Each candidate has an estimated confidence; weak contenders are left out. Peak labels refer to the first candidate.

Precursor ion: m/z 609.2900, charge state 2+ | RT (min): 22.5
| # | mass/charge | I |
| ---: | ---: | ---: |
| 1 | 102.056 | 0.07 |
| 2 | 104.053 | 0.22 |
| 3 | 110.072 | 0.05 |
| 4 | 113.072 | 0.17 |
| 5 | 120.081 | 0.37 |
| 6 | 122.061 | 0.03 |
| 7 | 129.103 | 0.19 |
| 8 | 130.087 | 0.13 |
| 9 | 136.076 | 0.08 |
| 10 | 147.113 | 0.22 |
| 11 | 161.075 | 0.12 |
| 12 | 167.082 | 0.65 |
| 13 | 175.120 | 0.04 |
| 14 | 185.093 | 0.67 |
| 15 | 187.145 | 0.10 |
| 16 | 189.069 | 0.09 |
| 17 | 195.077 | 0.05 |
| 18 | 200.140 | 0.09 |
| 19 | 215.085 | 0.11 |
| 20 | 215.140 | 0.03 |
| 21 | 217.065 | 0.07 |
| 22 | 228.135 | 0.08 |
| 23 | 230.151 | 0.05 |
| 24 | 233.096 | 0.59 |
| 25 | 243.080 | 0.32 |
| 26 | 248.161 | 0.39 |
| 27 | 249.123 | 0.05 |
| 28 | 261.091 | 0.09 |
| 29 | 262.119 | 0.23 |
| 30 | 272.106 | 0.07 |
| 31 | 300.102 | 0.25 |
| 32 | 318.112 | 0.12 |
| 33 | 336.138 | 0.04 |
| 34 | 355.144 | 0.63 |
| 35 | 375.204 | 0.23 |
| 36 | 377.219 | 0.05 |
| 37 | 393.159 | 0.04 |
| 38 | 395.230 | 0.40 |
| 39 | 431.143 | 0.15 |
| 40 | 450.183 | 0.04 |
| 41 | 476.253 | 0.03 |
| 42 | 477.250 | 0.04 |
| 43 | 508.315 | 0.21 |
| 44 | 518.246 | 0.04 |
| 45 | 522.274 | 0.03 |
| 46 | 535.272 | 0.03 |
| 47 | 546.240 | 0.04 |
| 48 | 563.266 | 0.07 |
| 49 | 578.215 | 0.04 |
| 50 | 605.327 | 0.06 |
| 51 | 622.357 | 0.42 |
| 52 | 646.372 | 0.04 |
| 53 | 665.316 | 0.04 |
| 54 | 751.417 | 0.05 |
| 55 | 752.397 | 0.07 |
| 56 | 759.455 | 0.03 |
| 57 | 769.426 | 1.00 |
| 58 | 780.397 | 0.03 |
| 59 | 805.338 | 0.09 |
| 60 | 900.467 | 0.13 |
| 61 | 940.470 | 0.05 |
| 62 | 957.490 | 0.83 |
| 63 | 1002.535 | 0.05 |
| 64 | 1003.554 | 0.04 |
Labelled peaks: 147.11 y1 | 248.16 y2 | 395.23 y3 | 508.32 y4 | 622.36 y5 | 769.43 y6 | 900.47 y7 | 957.49 y8 | 261.09 b2 | 318.11 b3 | 129.10 y1-H2O | 130.09 y1-NH3 | 230.15 y2-H2O | 377.22 y3-H2O | 605.33 y5-NH3 | 751.42 y6-H2O | 752.40 y6-NH3 | 940.47 y8-NH3 | 243.08 b2-H2O | 300.10 b3-H2O | 431.14 b4-H2O | 578.22 b5-H2O | 805.34 b7-H2O | 102.06 a1 | 233.10 a2 | 161.08 MG-CO internal | 189.07 MG internal | 200.14 NL-CO internal | 228.14 NL internal | 249.12 FT internal | 262.12 FN internal | 336.14 GMF internal | 375.20 FNL internal | 393.16 MFN internal | 450.18 GMFN internal | 476.25 NLFT internal | 522.27 FNLF internal | 104.05 M immonium | 120.08 F immonium
Peptide candidates: {"EMGMFNLFTK": "99%"}
PTMs: none
Calculated mass: 1216.5621 Da
Precursor mass error: +2.8 ppm
Matched intensity: 70%
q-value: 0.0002
Organism: Plasmodium falciparum
Neutral mass: 1216.565 Da
Order not shown by the fragments: E1-M2

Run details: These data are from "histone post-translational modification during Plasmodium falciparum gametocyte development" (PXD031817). The biological material was derived from Plasmodium falciparum 3D7. Sample details: strain: 3D7; material: gametocytes; extract: acid-extracted histones, in-gel digest. enzyme=trypsin. Mass spectrometer used: Q Exactive Plus.